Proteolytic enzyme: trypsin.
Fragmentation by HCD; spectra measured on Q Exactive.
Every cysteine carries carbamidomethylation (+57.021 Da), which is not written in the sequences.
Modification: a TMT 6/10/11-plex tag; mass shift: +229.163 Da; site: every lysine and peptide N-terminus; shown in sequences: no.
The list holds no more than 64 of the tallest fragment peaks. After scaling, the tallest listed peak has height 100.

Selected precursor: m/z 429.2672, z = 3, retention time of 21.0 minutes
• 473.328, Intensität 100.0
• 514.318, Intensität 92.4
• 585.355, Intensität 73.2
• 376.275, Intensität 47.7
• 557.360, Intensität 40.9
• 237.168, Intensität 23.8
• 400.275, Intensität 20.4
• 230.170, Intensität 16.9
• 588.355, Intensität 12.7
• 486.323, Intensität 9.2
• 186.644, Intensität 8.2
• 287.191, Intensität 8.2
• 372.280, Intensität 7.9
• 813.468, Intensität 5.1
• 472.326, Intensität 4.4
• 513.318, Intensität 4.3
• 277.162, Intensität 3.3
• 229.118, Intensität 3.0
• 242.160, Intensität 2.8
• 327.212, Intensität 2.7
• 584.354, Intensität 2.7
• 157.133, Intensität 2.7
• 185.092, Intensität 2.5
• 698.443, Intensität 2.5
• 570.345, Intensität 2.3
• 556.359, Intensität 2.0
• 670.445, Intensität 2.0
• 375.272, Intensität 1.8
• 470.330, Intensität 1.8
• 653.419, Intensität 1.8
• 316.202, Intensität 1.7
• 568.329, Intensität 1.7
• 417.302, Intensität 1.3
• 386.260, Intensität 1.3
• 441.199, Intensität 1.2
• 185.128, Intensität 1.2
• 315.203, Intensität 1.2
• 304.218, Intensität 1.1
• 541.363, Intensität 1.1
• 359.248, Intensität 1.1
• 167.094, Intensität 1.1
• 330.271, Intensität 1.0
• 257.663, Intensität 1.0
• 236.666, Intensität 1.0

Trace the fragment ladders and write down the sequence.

Precursor m/z = 429.2672, charge = 3+, neutral mass = 1284.780 Da.

From a start of water plus a proton (19.018), the y ions read from the C-terminal end:
y1 376.275: +357.257 = K(+229.16)
y2 473.328: +97.053 = P
y3 588.355: +115.027 = D
Beyond the last y ion, up to the whole peptide (MH+): 697.43 = a gap, not read here

From a start of one proton (1.007), the b ions read from the N-terminal end:
b1 287.191: +286.184 = G with the terminal +229.16
b2 400.275: +113.084 = L/I
b3 514.318: +114.043 = N
b4 585.355: +71.037 = A
b5 698.443: +113.088 = L/I
b6 813.468: +115.025 = D
What remains between the final b ion and the whole peptide (MH+, less water)? 454.31 = possibly K(+229.16) + P (order not shown)

The match is the peptide GINAIDPK. Its calculated mass is 1284.781 Da. Caveat: nothing in these steps tells L from I.

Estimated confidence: 99%
Fragment assignments:
| m/z | ion |
|---|---|
| 157.133 | int. AI-CO |
| 185.128 | int. AI |
| 229.118 | int. ID |
| 230.170 | tag ion |
| 237.168 | y2²⁺ |
| 287.191 | b1 |
| 359.248 | y1-NH3 |
| 372.280 | a2 |
| 376.275 | y1 |
| 400.275 | b2 |
| 473.328 | y2 |
| 486.323 | a3 |
| 514.318 | b3 |
| 557.360 | a4 |
| 568.329 | b4-NH3 |
| 570.345 | y3-H2O |
| 585.355 | b4 |
| 588.355 | y3 |
| 670.445 | a5 |
| 698.443 | b5 |
| 813.468 | b6 |